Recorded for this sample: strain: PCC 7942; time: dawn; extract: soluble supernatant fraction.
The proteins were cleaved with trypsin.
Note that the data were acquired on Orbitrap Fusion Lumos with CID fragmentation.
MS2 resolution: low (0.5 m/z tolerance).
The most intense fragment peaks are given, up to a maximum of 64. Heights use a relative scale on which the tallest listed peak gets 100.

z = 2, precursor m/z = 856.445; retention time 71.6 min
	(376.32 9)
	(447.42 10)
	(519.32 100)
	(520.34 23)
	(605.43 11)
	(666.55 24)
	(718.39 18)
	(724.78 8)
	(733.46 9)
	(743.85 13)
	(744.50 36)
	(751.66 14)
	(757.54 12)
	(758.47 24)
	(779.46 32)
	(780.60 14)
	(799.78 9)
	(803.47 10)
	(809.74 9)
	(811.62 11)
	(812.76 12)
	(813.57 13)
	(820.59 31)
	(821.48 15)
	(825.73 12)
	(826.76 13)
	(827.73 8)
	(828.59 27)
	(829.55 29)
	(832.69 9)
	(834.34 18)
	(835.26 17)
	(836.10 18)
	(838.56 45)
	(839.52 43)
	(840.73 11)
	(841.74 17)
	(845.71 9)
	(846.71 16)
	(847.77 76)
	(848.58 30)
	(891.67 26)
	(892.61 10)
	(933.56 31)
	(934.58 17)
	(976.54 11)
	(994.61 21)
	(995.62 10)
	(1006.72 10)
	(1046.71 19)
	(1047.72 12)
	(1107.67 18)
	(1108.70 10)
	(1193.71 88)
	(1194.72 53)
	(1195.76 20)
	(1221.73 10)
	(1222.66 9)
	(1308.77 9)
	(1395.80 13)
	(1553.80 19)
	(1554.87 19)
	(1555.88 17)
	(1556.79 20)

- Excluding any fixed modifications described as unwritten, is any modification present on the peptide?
  Yes, record a TMT 6/10/11-plex tag on the N-terminus.

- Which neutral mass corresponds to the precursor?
  Taking the proton mass 1.00728 off the m/z and then multiplying by 2 gives 1710.875 Da.

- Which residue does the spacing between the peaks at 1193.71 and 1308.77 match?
  The residue mass of aspartate (D) is 115.03, which matches the gap of 115.06.

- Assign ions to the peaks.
  - 605.43: y5
- 718.39: y6 +L
- 933.56: y8 +SQ
- 1046.71: y9 +L
- 1193.71: y10 +F
- 1308.77: y11 +D
- 1395.80: y12 +S
- 519.32: b3 +[+229.1629]-SSD
- 666.55: b4 +F
- 779.46: b5 +L
- 994.61: b7 +SQ
- 1107.67: b8 +L
- 1221.73: b9 +N
- 976.54: b7-H2O
- 376.32: a2
- 838.56: a6
- 847.77: prec-H2O++
- 520.34: b3 isotope
- 780.60: b5 isotope
- 934.58: y8 isotope
- 995.62: b7 isotope
- 1047.72: y9 isotope
- 1108.70: b8 isotope
- 1194.72: y10 isotope
- 1222.66: b9 isotope

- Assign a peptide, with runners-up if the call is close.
  * [+229.1629]-SSDFLSQLNTSQR, 99%

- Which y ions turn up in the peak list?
  y5, y6, y8, y9, y10, y11 and y12.

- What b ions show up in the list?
  b3, b4, b5, b7, b8 and b9.

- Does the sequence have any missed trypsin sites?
  Missed sites: 0.